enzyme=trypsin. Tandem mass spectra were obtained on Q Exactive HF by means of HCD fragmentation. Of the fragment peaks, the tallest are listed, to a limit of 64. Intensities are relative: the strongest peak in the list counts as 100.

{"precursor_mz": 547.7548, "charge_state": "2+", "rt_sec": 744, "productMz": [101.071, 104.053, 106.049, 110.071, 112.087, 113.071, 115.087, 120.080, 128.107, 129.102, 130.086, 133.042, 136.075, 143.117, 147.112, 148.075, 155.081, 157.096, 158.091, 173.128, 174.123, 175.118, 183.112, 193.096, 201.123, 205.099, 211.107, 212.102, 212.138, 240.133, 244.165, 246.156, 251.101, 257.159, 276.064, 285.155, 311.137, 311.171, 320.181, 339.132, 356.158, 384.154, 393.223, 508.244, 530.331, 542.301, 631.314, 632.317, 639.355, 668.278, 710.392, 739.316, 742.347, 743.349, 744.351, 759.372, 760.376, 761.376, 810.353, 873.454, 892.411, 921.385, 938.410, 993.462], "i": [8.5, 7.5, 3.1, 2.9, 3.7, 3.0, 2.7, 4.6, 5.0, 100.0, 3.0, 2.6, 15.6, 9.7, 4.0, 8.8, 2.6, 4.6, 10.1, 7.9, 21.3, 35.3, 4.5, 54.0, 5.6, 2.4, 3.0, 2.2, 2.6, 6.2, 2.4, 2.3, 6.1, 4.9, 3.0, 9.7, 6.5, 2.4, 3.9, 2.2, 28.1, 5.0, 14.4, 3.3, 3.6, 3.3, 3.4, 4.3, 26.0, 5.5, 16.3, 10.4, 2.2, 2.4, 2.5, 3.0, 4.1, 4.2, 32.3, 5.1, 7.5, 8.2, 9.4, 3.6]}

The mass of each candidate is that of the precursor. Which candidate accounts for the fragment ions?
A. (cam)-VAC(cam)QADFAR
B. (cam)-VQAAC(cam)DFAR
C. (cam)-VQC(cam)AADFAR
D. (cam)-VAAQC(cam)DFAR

B
Count of matched b and y ions: 6 for A, 10 for B, 8 for C and 7 for D.

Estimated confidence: strong
Fragment annotation: 101.071 [imm Q] | 112.087 [imm R-NH3] | 120.080 [imm F] | 129.102 [a1] | 133.042 [imm C(cam)] | 157.096 [b1] | 158.091 [y1-NH3] | 175.118 [y1] | 246.156 [y2] | 257.159 [a2] | 276.064 [internal-C(cam)D] | 285.155 [b2] | 393.223 [y3] | 508.244 [y4] | 668.278 [y5] | 739.316 [y6] | 810.353 [y7] | 921.385 [y8-NH3] | 938.410 [y8]